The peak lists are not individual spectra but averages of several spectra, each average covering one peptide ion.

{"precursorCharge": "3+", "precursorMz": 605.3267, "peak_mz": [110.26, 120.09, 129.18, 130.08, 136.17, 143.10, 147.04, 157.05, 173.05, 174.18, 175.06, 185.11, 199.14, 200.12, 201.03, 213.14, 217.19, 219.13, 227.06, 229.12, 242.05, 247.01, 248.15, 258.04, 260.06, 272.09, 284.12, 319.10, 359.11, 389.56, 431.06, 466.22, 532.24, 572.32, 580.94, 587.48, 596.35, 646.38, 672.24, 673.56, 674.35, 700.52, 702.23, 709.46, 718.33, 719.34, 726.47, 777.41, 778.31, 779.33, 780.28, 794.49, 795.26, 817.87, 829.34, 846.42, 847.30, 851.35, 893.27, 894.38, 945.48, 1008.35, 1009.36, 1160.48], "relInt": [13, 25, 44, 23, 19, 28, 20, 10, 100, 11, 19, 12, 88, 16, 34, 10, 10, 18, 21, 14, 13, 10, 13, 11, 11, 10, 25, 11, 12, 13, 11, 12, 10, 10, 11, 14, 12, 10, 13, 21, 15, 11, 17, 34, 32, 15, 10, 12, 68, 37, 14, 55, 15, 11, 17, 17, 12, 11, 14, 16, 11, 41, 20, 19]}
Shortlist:
- LIGLAGETNVQGEEQKK (high)
Mods: none | Elemental formula: C77H132N22O28 | Explained intensity: 30% | Bond coverage: 9 of 16
Peak assignments: 147.04 (y1), 199.14 (a2), 227.06 (b2), 284.12 (b3), 532.24 (y4), 580.94 (y10++), 709.46 (y13++), 718.33 (y6), 719.34 (y6 13C), 794.49 (y15++), 829.34 (y7-NH3), 846.42 (y7), 847.30 (y7 13C), 851.35 (y16++ or b9-H2O), 945.48 (y8), 1160.48 (y10)

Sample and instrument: Species sampled: Zea mays. Fragmentation type: HCD. Low-resolution MS/MS; allow 0.5 m/z on fragment masses.